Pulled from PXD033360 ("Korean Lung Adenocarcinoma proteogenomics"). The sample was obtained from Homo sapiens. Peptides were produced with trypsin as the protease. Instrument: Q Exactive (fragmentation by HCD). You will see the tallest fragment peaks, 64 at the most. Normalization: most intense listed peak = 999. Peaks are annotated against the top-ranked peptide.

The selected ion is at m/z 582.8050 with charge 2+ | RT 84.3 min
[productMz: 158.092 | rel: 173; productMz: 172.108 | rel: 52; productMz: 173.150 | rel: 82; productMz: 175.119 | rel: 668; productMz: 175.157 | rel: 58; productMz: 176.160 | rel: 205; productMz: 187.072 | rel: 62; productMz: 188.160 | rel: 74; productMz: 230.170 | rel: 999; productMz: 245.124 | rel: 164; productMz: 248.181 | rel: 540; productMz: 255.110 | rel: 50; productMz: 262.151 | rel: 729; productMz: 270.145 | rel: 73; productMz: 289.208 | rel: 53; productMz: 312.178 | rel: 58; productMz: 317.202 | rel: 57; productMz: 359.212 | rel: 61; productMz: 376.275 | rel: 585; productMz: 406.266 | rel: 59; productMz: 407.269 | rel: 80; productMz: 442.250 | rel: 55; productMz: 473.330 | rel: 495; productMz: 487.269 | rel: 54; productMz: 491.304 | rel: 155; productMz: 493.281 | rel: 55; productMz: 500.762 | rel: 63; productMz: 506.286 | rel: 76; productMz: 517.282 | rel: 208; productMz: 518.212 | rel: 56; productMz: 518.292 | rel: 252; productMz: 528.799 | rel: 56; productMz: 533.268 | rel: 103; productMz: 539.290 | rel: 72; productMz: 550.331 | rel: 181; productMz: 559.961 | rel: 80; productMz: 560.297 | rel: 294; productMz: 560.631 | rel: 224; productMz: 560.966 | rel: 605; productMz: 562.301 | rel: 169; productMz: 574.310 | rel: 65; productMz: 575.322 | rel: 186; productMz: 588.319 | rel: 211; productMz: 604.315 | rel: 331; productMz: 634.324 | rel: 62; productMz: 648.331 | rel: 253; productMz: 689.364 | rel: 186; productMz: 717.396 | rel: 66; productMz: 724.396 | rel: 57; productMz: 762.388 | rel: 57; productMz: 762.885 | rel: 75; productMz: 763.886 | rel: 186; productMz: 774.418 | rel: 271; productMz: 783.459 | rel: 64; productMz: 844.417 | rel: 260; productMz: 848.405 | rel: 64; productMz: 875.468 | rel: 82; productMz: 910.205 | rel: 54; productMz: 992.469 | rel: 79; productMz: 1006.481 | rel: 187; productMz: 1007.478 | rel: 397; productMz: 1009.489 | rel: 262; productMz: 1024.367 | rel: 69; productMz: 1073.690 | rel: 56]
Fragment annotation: 175.119 y1+ +R, 262.151 y2+ +S, 648.331 y6+, 848.405 y8+ +AE, 317.202 b1+ +[TMT6plex]-S, 517.282 b3+ +AE, 604.315 b4+ +S, 717.396 b5+ +I, 774.418 b6+ +G, 158.092 y1-NH3+, 245.124 y2-NH3+, 289.208 a1+, 230.170 whole tag
Best candidate: [TMT6plex]-SAESIGESR
Assignment confidence: 0.99
PTMs: a TMT 6/10/11-plex tag on the N-terminus; Error: -2.6 ppm; Explained intensity: 34%; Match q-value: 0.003; Source protein: Exophilin-5 (EXPH5, Q8NEV8); Precursor neutral mass: 1163.595 Da